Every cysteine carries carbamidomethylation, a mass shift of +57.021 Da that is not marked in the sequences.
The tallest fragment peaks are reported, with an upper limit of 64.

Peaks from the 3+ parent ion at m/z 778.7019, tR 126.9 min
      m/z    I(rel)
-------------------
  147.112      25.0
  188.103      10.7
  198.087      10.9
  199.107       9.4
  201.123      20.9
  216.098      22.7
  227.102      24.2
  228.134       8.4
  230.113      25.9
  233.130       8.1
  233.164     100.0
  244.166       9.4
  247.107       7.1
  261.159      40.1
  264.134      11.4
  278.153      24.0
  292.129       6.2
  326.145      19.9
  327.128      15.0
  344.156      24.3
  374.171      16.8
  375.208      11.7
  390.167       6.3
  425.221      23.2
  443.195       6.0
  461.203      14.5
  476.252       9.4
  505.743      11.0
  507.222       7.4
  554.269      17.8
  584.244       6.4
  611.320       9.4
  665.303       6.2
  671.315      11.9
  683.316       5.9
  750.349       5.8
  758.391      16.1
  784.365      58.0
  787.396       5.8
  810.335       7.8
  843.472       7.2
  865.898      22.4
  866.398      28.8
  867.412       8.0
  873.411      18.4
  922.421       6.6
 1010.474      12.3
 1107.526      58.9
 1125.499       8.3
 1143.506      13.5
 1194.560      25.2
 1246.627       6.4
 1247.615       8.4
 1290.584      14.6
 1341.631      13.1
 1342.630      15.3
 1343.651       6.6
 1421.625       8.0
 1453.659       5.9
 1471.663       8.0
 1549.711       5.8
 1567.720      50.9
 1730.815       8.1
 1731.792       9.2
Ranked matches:
1. FLNTQYPEFSPHDFSVFMK (confidence 0.99)
Modifications: none
Formula: C111H152N24O30S
Theoretical neutral mass: 2333.0827 Da
Mass error: +0.5 ppm
Share of listed intensity explained: 79%
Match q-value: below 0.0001
Precursor neutral mass: 2333.084 Da
Assignments: 147.112 is y1+, 278.153 is y2+, 425.221 is y3+, 611.320 is y5+, 758.391 is y6+, 873.411 is y7+, 1010.474 is y8+, 505.743 is y8++, 1107.526 is y9+, 554.269 is y9++, 1194.560 is y10+, 1341.631 is y11+, 671.315 is y11++, 1567.720 is y13+, 784.365 is y13++, 865.898 is y14++, 261.159 is b2+, 476.252 is b4+, 1549.711 is y13-H2O+, 750.349 is b6-NH3+, 233.164 is a2+, 188.103 is internal NT-CO, 198.087 is internal NT-H2O, 199.107 is internal PE-CO, 216.098 is internal NT, 227.102 is internal PE, 228.134 is internal LN, 230.113 is internal TQ, 264.134 is internal QY-CO, 292.129 is internal QY, 326.145 is internal NTQ-H2O, 344.156 is internal NTQ, 374.171 is internal PEF, 390.167 is internal YPE, 461.203 is internal PEFS, 507.222 is internal NTQY, 584.244 is internal PHDFS, 683.316 is internal PHDFSV, 866.398 is y14++ isotope, 1342.630 is y11+ isotope

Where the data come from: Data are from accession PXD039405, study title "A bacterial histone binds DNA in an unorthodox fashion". Sample details: organism: Bdellovibrio bacteriovorus; material: cells; extract: whole cell extract; method: Q Exactive, HCD, 120 min gradient. Proteins were subjected to digestion with trypsin. The experiment used HCD for fragmentation.